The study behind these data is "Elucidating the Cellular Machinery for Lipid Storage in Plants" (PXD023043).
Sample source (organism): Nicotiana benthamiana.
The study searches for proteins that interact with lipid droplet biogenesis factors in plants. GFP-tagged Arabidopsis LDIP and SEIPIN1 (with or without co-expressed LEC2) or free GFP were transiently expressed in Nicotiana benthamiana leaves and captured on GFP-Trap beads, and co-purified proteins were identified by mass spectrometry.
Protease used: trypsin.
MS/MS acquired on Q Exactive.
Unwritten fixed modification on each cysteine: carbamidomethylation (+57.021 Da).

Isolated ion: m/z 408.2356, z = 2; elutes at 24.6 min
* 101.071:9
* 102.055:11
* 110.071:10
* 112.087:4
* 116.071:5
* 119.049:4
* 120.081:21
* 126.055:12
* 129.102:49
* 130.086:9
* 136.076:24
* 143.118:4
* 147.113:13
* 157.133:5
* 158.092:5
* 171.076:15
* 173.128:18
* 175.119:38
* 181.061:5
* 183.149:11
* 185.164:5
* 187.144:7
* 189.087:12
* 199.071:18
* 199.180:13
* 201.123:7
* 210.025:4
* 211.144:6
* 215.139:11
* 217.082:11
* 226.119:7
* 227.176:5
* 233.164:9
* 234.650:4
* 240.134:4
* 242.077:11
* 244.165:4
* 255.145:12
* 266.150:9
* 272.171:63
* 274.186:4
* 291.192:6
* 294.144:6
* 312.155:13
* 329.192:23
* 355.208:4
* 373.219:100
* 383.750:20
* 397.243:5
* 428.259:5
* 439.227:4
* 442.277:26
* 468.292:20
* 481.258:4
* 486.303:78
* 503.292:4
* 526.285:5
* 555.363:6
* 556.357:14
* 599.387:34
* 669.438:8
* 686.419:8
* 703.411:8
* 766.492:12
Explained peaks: 102.055 = a1; 112.087 = R-17 immonium; 158.092 = y1-17; 173.128 = internal SL-28; 175.119 = y1; 187.144 = internal LT-28; 189.087 = a2; 199.071 = b2-18; 199.180 = internal LL-28; 201.123 = internal SL; 215.139 = internal LT; 217.082 = b2; 227.176 = internal LL; 234.650 = y4-18^2; 255.145 = y2-17; 272.171 = y2; 291.192 = y5-18^2; 312.155 = b3-18; 355.208 = y3-18; 373.219 = y3; 468.292 = y4-18; 486.303 = y4; 526.285 = b5-18; 599.387 = y5; 686.419 = y6
First choice: ESLLTPR
ID confidence: secure, 99%
Monoisotopic mass: 814.4549 Da | Backbone bonds with an ion: 6 of 6 | Observed mass: 814.457 Da | Residues the ladder does not order: none